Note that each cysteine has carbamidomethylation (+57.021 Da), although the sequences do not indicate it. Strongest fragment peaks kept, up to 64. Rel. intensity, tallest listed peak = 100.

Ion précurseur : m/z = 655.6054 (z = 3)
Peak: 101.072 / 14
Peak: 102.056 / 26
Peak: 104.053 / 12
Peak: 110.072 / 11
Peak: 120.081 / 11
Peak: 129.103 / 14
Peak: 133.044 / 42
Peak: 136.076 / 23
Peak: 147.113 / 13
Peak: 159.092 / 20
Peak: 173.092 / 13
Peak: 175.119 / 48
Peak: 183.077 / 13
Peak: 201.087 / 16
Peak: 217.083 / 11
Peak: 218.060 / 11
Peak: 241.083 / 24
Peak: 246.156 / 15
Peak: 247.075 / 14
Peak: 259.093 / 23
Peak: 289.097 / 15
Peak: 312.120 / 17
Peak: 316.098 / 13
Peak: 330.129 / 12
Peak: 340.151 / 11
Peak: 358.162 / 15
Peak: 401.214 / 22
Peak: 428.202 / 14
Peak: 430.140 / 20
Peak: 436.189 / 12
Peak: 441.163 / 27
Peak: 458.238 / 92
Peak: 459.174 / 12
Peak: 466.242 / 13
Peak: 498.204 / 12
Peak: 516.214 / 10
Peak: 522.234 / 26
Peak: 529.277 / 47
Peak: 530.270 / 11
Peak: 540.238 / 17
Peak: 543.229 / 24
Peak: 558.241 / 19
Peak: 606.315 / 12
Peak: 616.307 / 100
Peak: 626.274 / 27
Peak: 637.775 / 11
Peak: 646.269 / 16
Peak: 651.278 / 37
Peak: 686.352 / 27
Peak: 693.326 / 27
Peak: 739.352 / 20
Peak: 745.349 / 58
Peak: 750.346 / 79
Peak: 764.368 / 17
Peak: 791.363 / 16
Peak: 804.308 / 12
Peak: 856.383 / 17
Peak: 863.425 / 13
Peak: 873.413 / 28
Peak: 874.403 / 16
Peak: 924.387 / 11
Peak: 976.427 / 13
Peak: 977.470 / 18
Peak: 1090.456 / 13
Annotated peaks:
y1 +R 175.119
y3 +PE 401.214
y4 +G 458.238
y5 +A 529.277
y6 +S 616.307
y7 +E 745.349
y8 +Q 873.413
y10 +GC 1090.456
b2 +EA 201.087
b3 +E 330.129
b4 +E 459.174
b5 +V 558.241
b7 +MD 804.308
y8-NH3 856.383
y8-H2O++ 428.202
b2-H2O 183.077
b3-H2O 312.120
b4-H2O 441.163
b5-H2O 540.238
a1 102.056
a2 173.092
internal ES 217.083
internal GC 218.060
internal EE-H2O 241.083
internal MD 247.075
internal EE 259.093
internal CQ 289.097
internal EEV-H2O 340.151
internal EEV 358.162
imm Q 101.072
imm M 104.053
imm C(cam) 133.044
Best candidate: EAEEVMDAGCQESAGPER (99%)
Error: +2.8 ppm; Protein: Ribonucleases P/MRP protein subunit POP1 (POP1, Q99575); Protein positions: 768-785; Measured neutral mass: 1963.794 Da

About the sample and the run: This sample is of Homo sapiens origin. Sample conditions: material: colorectal tissue, microdissected cells (FFPE); clinical group: adenoma. The peptides result from digestion with trypsin. The fragmentation method was HCD.